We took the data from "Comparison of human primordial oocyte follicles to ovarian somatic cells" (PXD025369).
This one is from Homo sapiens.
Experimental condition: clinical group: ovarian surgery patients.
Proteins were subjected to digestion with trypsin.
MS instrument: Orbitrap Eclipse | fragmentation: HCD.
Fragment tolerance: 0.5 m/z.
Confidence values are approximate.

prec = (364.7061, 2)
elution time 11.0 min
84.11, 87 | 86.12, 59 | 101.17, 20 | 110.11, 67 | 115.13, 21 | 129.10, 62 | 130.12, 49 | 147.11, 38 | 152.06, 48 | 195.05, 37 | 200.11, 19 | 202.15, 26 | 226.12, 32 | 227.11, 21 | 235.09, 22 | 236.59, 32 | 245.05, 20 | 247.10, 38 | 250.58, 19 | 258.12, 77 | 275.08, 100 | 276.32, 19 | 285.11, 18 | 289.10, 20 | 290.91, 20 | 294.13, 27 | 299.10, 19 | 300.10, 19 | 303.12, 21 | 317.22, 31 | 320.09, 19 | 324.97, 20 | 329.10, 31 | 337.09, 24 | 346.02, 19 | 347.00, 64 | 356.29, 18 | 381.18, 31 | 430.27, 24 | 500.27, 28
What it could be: {"AGEAPRK": "95%"}
Mods: none
Elemental formula: C30H53N11O10
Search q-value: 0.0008
Order taken from the database: A1-G2
Ion assignments: {"b3": 258.12, "b2": 129.10, "y1": 147.11, "b4": 329.10, "y2": 303.12, "y2-H2O": 285.11}